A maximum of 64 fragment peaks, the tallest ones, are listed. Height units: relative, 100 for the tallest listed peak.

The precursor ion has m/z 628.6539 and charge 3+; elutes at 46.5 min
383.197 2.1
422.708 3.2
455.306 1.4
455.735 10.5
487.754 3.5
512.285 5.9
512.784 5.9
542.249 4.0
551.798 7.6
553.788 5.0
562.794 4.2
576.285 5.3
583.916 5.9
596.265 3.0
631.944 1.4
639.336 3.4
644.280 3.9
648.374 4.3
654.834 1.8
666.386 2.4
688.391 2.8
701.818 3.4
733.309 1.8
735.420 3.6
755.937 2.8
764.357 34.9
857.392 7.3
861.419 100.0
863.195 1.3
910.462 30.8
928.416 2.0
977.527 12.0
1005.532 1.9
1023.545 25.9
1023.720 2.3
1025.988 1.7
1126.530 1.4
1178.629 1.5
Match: EVRPALEDLPGMSAEAAK
ID confidence: 90%
Calculated monoisotopic mass: 1882.9459 Da
Bond coverage: 5 of 17
From protein: Flagellar associated protein (CHLRE_14g614850v5, A0A2K3CXH6)
Order taken from the database: E1-L6, E7-D8, G11-M12, S13-K18
What each peak is:
mz,ion
764.357,y8
861.419,y9
487.754,y10^2
666.386,b6
910.462,b8
455.735,b8^2
1023.545,b9
512.285,b9^2
654.834,b12^2
648.374,b6-H2O
1005.532,b9-H2O
551.798,b10-H2O^2
639.336,PALEDL internal
512.784,b9^2 M+1

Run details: Enzyme: trypsin. MS/MS acquired on Q Exactive.